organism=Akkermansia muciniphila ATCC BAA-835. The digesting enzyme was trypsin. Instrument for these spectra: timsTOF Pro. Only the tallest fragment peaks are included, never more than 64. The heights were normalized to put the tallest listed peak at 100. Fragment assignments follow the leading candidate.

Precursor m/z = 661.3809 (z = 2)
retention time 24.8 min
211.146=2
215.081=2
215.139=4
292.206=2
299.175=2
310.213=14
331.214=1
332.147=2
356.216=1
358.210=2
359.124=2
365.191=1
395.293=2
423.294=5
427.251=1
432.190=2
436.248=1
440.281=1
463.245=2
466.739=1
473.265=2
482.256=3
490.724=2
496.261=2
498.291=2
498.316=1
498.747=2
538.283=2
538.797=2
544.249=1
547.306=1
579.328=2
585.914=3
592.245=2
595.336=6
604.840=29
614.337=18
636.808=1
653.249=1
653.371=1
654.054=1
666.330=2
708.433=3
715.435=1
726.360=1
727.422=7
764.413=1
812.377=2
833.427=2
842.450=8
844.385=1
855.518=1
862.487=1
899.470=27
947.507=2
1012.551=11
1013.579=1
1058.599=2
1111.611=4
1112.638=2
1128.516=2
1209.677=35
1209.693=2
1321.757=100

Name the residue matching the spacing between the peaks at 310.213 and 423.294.
Here the gap is 113.081, a match for leucine or isoleucine (L/I) with its residue mass of 113.084.

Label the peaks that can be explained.
* 331.214 = y3 +VGR
* 614.337 = y5 +PW
* 727.422 = y6 +I
* 842.450 = y7 +D
* 899.470 = y8 +G
* 1012.551 = y9 +L
* 1111.611 = y10 +V
* 604.840 = y11^2 +P
* 211.146 = b2 +IP
* 310.213 = b3 +V
* 423.294 = b4 +L
* 595.336 = b6 +GD
* 708.433 = b7 +I
* 547.306 = y10-H2O^2
* 292.206 = b3-H2O
* 1321.757 = prec
* 482.256 = internal-PVLGD

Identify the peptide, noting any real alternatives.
{"IPVLGDIPWVGR": "99%"}

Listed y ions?
y3, y5, y6, y7, y8, y9, y10 and y11.

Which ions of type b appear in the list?
b2, b3, b4, b6 and b7.

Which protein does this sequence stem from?
Type II and III secretion system protein (Amuc_1638, B2UM14), residues 766 to 777.

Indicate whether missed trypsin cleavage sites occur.
It has none.